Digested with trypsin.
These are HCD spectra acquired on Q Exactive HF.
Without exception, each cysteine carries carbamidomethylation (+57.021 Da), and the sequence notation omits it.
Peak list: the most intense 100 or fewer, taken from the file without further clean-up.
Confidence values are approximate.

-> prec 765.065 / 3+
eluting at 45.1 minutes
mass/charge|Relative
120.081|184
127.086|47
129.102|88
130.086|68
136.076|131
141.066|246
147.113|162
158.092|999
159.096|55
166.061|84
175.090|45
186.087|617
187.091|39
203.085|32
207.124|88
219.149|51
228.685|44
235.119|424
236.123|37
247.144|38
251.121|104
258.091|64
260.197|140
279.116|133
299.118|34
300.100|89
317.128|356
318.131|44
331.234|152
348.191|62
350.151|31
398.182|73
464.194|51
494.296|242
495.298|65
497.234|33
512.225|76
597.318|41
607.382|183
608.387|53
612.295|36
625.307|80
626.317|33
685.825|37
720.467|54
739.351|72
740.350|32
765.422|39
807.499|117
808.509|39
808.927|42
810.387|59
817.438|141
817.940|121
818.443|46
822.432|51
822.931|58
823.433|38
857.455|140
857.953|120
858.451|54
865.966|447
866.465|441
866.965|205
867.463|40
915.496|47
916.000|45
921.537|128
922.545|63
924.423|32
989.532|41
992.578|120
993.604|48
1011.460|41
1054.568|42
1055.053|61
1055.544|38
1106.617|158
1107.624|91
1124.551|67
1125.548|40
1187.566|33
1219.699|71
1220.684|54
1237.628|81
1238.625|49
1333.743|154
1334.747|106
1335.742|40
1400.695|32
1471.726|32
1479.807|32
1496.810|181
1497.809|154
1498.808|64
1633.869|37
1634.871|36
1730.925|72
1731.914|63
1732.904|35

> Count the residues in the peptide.
Length: 20 residues.

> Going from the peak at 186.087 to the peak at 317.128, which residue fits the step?
The gap amounts to 131.041; the matching residue is methionine (M) at residue mass 131.040.

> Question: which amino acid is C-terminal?
K (lysine).

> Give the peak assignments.
  120.08 immonium F
  129.10 y1-H2O
  130.09 y1-NH3
  136.08 immonium Y
  147.11 y1
  158.09 a2
  159.10 a2 M+1
  175.09 int. AM-CO
  186.09 b2
  187.09 b2 M+1
  203.09 int. AM
  207.12 int. PH-CO
  219.15 int. FV-CO
  235.12 int. PH
  236.12 int. PH M+1
  247.14 int. FV
  251.12 int. MF-CO
  260.20 y2
  279.12 int. MF
  299.12 b3-H2O
  300.10 b3-NH3
  317.13 b3
  318.13 b3 M+1
  331.23 y3
  348.19 int. IYA
  350.15 int. AMF
  398.18 int. PHY
  464.19 b4
  494.30 y4
  495.30 y4 M+1
  512.23 int. PHYN
  607.38 y5
  608.39 y5 M+1
  625.31 int. PHYNL
  720.47 y6
  739.35 int. PHYNLN
  740.35 int. PHYNLN M+1
  807.50 y7
  808.51 y7 M+1
  808.93 y14-NH3²⁺
  817.44 y14²⁺
  817.94 y14²⁺ M+1
  818.44 y14²⁺ M+2
  857.46 y15-NH3²⁺
  857.95 y15-NH3²⁺ M+1
  858.45 y15-NH3²⁺ M+2
  865.97 y15²⁺
  866.47 y15²⁺ M+1
  866.97 y15²⁺ M+2
  867.46 y15²⁺ M+3
  915.50 y16²⁺
  916.00 y16²⁺ M+1
  921.54 y8
  922.55 y8 M+1
  992.58 y9
  1106.62 y10
  1107.62 y10 M+1
  1187.57 b10
  1219.70 y11
  1333.74 y12
  1334.75 y12 M+1
  1335.74 y12 M+2
  1496.81 y13
  1497.81 y13 M+1
  1498.81 y13 M+2
  1633.87 y14
  1634.87 y14 M+1
  1730.93 y15
  1731.91 y15 M+1
  1732.90 y15 M+2

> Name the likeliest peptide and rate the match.
NAMFVPHYNLNANSIIYALK (confidence 99%)

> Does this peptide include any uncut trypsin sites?
No, none.

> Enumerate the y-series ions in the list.
y1, y2, y3, y4, y5, y6, y7, y8, y9, y10, y11, y12, y13, y14, y15 and y16.

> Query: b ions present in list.
b2, b3, b4 and b10.